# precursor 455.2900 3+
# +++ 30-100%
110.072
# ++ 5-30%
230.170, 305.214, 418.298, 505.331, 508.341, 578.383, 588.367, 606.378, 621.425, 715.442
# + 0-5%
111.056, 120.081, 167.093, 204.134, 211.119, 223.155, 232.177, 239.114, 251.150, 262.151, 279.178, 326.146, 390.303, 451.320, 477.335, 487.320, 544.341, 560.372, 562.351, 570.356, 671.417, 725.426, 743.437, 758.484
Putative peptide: (+304.21)-LSTHLGK(+304.21)
Reliability: 0.99
Alternatives: none
Mass error: +0.1 ppm; Bond coverage: 6 of 6; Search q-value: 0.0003; Protein: Transmembrane protein 65 (TMEM65, Q6PI78); Position in protein: 203-209; Order not fixed by the main ion series: none
Fragment matches:
immonium H 110.072
internal TH-CO 211.119
internal HL-CO 223.155
internal TH 239.114
internal HL 251.150
whole tag 305.214
internal STH 326.146
a1 390.303
b1 418.298
y1 451.320
a2 477.335
b2-H2O 487.320
b2 505.331
y2 508.341
a3 578.383
b3-H2O 588.367
b3 606.378
y3 621.425
a4 715.442
b4-H2O 725.426
b4 743.437
y4 758.484

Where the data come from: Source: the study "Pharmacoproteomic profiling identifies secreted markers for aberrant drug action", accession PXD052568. Species: Homo sapiens. Sample conditions: strain: HepaRG. Proteolysis was carried out with trypsin.